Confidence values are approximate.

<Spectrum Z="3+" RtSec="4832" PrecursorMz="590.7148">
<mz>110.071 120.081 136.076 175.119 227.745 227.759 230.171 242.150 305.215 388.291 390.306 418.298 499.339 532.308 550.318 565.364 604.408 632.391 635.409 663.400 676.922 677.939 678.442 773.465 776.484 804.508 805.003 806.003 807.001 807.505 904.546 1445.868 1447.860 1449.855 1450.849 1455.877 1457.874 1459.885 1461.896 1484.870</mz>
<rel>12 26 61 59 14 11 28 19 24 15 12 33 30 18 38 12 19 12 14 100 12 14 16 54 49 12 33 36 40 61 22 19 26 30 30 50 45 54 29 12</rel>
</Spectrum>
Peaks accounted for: y1 +R 175.12, y6 773.47, y8 2+ +FK(tmtpro) 676.92, b1 +(tmtpro)-I 418.30, b2 +F 565.36, b3 2+ +K(tmtpro) 499.34, b5 2+ +PL 604.41, b6 2+ +F 677.94, a1 390.31, F immonium 120.08, intact tag 305.22, b6 2+ isotope 678.44
Peptide call: (tmtpro)-IFK(tmtpro)PLFLQR
Confidence in the match: very high, 99%
Other candidates: n/a
Modified residues: a TMTpro tag on the N-terminus and a TMTpro tag on K3 | Molecular formula: C74[13C]14H142N16[15N]4O17 | Precursor error: +0.7 ppm | Backbone bonds with an ion: 6 of 8 | Protein's organism: Homo sapiens | Observed mass: 1769.123 Da | Residues whose order the peaks leave open: P4-L5, L7-Q8

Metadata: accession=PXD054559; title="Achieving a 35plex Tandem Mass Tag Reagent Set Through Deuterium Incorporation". The sample is from Homo sapiens. Sample conditions: material: cells. Proteolysis: trypsin. Ions fragmented via HCD.